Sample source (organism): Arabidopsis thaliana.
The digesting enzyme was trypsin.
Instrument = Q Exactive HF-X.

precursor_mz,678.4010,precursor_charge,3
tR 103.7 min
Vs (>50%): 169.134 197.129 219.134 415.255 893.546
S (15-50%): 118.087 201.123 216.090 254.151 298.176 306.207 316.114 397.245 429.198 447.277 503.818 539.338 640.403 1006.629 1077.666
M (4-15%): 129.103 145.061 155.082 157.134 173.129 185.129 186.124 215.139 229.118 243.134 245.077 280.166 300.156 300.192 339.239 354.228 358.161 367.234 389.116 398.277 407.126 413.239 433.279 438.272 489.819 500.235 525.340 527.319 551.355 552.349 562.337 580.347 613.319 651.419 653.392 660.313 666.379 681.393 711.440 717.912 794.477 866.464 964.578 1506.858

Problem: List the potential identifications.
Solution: LEGKVLPGVIALDEAIPVTV - very high, 99%

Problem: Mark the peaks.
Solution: 118.087 (y1) | 219.134 (y2) | 415.255 (y4) | 243.134 (b2) | 300.156 (b3) | 527.319 (b5) | 640.403 (b6) | 794.477 (b8) | 893.546 (b9) | 447.277 (b9++) | 1006.629 (b10) | 503.818 (b10++) | 1077.666 (b11) | 539.338 (b11++) | 653.392 (b13++) | 717.912 (b14++) | 201.123 (y2-H2O) | 300.192 (y3-H2O) | 397.245 (y4-H2O) | 438.272 (b9-H2O++) | 215.139 (a2) | 155.082 (internal PG) | 157.134 (internal IA-CO) | 169.134 (internal PV-CO) | 185.129 (internal IA) | 186.124 (internal GK) | 197.129 (internal PV) | 229.118 (internal LD) | 245.077 (internal DE) | 254.151 (internal PGV) | 280.166 (internal PVT-H2O) | 298.176 (internal PVT) | 316.114 (internal DEA) | 358.161 (internal LDE) | 367.234 (internal VLPG) | 398.277 (internal GKVL) | 413.239 (internal IALD) | 429.198 (internal ALDE) | 551.355 (internal PGVIAL)

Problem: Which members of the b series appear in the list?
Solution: b2, b3, b5, b6, b8, b9, b10, b11, b13 and b14.

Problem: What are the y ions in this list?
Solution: y1, y2 and y4.